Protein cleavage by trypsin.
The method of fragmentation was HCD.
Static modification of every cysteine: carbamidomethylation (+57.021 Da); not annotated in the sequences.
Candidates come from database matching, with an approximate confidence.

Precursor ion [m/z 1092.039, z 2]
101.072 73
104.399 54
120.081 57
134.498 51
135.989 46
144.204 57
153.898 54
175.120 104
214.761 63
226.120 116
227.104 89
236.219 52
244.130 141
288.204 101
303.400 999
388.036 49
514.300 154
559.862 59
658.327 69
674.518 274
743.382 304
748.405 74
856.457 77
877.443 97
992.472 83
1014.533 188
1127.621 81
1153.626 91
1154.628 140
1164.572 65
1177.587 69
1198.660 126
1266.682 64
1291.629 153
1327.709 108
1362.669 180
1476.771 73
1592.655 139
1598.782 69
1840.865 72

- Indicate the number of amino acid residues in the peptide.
  20 residues.

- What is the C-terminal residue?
  R = arginine.

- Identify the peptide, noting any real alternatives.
  1. GSVVYDSLANGKDESFPELR (prob. 99%)

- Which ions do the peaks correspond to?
  175.120 = y1; 288.204 = y2; 514.300 = y4; 748.405 = y6; 877.443 = y7; 992.472 = y8; 1177.587 = y10; 1291.629 = y11; 1362.669 = y12; 1840.865 = y16; 244.130 = b3; 226.120 = b3-H2O; 120.081 = imm(F)

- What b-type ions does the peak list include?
  b3.

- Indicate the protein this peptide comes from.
  palmitoyl-protein hydrolase (Dmel\CG6567, Q9VGV9), residues 148 to 167.

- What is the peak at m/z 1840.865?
  Peak m/z 1840.865 -> y16: the last 16 residues (YDSLANGKDESFPELR), charge 1+.